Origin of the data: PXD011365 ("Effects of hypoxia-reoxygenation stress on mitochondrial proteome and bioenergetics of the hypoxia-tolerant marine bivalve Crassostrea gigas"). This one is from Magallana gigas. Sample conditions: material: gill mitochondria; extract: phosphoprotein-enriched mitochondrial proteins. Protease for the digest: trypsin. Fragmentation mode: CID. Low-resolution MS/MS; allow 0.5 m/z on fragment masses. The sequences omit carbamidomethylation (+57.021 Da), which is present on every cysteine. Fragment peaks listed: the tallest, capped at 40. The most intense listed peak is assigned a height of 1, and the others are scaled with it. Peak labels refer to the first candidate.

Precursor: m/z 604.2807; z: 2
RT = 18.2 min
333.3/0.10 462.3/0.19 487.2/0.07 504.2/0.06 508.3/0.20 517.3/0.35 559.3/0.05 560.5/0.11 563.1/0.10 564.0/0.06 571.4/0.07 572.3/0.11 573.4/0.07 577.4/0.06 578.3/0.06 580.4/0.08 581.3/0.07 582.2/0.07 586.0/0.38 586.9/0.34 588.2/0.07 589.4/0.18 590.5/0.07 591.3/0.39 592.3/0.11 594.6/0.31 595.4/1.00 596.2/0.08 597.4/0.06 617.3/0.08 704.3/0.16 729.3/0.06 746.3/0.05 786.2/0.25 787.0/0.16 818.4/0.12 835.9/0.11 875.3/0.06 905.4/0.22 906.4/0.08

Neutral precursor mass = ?
The expression (m/z − 1.00728) × 2 evaluates to 1206.547 Da.

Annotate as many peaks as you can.
- y3 +TGR, 333.3
- y4 +E, 462.3
- y5 +E, 591.3
- y6 +L, 704.3
- y7 +N, 818.4
- y8 +S, 905.4
- y9^2 +Q, 517.3
- b5, 504.2
- b6 +L, 617.3
- b7 +E, 746.3
- b8 +E, 875.3
- y9-H2O^2, 508.3
- b5-NH3, 487.2
- b7-NH3, 729.3
- parent-H2O^2, 595.4
- y5 M+1, 592.3
- y8 M+1, 906.4

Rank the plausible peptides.
* SSQSNLEETGR, 99%

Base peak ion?
m/z 595.4 is parent-H2O^2: the whole peptide after loss of water.

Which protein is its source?
ATP synthase subunit alpha (CGI_10024501, K1R6Z7), residues 63 to 73 (other genes whose proteins hold it: 2).